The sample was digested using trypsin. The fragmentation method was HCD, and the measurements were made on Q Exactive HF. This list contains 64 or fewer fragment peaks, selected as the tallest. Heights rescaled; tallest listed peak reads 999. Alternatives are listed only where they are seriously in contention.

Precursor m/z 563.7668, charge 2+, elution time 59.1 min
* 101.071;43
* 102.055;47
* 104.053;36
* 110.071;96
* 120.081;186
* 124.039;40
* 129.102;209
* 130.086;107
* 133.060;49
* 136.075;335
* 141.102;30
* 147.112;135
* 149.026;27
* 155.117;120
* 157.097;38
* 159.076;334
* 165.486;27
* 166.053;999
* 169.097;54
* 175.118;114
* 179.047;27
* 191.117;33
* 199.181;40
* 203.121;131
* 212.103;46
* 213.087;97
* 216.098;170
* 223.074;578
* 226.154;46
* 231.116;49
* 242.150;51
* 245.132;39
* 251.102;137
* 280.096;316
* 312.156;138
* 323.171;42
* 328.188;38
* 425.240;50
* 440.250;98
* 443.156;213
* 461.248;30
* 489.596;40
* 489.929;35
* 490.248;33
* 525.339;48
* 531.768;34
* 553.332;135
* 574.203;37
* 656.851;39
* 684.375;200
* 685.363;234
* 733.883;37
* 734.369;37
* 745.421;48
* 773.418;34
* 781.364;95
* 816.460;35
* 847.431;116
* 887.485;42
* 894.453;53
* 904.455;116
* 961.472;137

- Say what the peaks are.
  {"y1": 166.053, "y2": 223.074, "y3": 280.096, "y4": 443.156, "y5": 574.203, "b2": 226.154, "b4": 440.250, "b5": 553.332, "b6": 684.375, "b7": 847.431, "b8": 904.455, "b9": 961.472, "y1-CH4SO": 102.055, "y2-CH4SO": 159.076, "y3-CH4SO": 216.098, "b3-H2O": 323.171, "a5": 525.339, "precursor-CH4SO++": 531.768, "internal-PD": 213.087, "internal-IM": 245.132, "internal-PDV": 312.156, "internal-DVI": 328.188, "internal-PDVI": 425.240, "imm(M)": 104.053, "imm(Y)": 136.075}

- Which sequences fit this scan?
  KPDVIMYGGM[+15.9949] [99%]